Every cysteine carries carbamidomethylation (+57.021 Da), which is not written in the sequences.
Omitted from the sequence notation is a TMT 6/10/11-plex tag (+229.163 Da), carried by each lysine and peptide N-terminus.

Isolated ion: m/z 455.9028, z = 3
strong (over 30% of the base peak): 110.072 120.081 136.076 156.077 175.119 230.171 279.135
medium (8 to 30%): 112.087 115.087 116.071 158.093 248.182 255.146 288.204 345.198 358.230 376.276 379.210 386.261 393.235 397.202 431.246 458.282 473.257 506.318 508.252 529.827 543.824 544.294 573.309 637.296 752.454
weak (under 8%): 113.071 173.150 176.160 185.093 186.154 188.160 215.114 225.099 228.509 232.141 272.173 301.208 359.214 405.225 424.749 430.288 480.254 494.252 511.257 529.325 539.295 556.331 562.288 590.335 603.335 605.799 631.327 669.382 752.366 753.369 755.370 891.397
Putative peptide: DIDREEFGR - 99%
Modified residues: only the fixed ones
Chemical formula: C55[13C]4H93N16[15N]O20
Calculated monoisotopic mass: 1364.6887 Da
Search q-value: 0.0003
Protein: ARF guanine-nucleotide exchange factor 2 (GEA2, P39993)
Protein positions: 538-546
Species: Saccharomyces cerevisiae
Residues whose order the peaks leave open: none
Peak assignments: 230.171 tag ion; 175.119 y(1); 120.081 Imm-F; 158.093 y(1)-NH3; 112.087 Imm-R-NH3; 573.309 b(3); 345.198 b(1); 379.210 y(3); 397.202 y(6)(2+); 637.296 y(5); 458.282 b(2); 508.252 y(4); 511.257 y(8)(2+); 494.252 b(6)(2+); 891.397 y(7)-NH3; 215.114 y(2)-NH3; 232.141 y(2); 430.288 a(2)

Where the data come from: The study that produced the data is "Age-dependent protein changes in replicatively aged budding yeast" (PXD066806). The sample was obtained from Saccharomyces cerevisiae. Recorded for this sample: strain: BY4743 (diploid); material: isolated nuclei. The protease here was trypsin. The spectra were recorded on Q Exactive.